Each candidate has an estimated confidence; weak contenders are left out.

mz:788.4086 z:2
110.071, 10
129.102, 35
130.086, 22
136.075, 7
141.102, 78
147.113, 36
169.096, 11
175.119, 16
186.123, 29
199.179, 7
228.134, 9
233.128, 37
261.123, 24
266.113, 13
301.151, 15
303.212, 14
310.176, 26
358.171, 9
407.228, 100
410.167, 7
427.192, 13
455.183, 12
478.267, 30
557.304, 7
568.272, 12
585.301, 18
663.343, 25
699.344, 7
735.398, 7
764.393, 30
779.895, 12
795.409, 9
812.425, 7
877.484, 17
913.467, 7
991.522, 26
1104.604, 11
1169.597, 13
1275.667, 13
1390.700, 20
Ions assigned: 407.228 = y3, 141.102 = int AP-CO, 233.128 = int PY-CO, 147.113 = y1, 129.102 = y1-H2O, 478.267 = y4, 764.393 = y7, 186.123 = b1, 310.176 = y2, 991.522 = y9, 663.343 = y6, 261.123 = int PY, 130.086 = y1-NH3, 1390.700 = y13, 585.301 = b5, 877.484 = y8, 301.151 = b2, 1169.597 = b11, 1275.667 = y12, 779.895 = prec-NH3^2+, 455.183 = b4-NH3, 568.272 = b5-NH3, 1104.604 = y10, 169.096 = int AP, 795.409 = b7-NH3, 228.134 = int NL, 358.171 = b3, 136.075 = imm(Y), 699.344 = b6, 913.467 = b8, 812.425 = b7, 557.304 = a5
Candidate: (+57.02)-KDGNLNLTGQAPYK
Estimated probability: 90%
Other possibilities: none
Modifications: carbamidomethylation on the N-terminus; Precursor mass error: -1.7 ppm; Bonds covered: 12 of 13; From protein: Cytoskeleton protein RodZ (rodZ, Q7ABM8); Measured neutral mass: 1574.803 Da

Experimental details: organism=Escherichia coli. Digestion was done with trypsin. The peptide ions were fragmented by HCD; the mass spectrometer was Q Exactive.